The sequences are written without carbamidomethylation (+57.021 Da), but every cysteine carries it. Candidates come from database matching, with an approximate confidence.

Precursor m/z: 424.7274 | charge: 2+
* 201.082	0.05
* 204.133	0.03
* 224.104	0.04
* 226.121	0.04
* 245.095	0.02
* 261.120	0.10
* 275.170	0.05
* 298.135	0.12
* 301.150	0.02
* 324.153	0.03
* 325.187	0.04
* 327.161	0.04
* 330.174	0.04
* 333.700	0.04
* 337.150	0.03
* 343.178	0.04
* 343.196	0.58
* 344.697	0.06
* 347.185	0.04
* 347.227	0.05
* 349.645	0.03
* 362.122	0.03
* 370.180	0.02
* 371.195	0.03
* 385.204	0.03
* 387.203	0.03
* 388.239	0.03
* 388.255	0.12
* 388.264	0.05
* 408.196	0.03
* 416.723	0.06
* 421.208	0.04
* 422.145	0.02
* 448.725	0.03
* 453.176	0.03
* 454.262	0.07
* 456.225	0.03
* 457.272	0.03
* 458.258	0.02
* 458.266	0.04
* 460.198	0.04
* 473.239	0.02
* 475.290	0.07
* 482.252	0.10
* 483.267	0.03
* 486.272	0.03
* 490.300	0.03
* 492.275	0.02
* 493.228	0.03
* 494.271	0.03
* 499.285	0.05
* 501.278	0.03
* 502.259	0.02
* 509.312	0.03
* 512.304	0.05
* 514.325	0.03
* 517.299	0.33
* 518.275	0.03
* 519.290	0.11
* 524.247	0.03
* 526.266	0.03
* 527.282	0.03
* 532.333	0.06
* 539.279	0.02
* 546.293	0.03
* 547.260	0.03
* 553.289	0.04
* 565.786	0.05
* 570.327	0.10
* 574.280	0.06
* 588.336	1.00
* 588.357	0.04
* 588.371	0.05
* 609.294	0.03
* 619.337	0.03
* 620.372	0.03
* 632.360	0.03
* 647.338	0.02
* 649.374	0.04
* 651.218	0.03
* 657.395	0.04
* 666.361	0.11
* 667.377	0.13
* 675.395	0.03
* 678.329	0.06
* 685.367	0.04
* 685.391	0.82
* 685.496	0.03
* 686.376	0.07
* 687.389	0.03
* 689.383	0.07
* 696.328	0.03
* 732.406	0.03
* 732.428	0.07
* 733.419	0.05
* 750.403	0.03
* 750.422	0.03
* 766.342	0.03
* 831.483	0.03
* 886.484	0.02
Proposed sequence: YPAELAGK, very strong
Mods: none
Elemental formula: C39H61N9O12
Bond coverage: 6 of 7
Protein match: GTPase (NEF87_004676, A0ABY6I0P9)
Residues: 53-60
Protein's organism: Candidatus Lokiarchaeum
Measured neutral mass: 847.440 Da
Order taken from the database: G7-K8
Annotated peaks: 204.133 = y2; 261.120 = b2; 275.170 = y3; 343.196 = y7^2; 385.204 = internal AELA; 388.255 = y4; 499.285 = y5-H2O; 517.299 = y5; 539.279 = internal PAELAG; 546.293 = a5; 570.327 = y6-H2O; 574.280 = b5; 588.336 = y6; 667.377 = y7-H2O; 685.391 = y7

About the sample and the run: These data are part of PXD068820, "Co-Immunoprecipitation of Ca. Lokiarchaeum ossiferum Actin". Species sampled: Candidatus Lokiarchaeum ossiferum. Conditions of this sample: material: formaldehyde-crosslinked cell lysate; treatment: IgG beads (control); extract: immunoprecipitation, on-bead digest. Peptides were produced with trypsin as the protease. Analysis was carried out on timsTOF HT.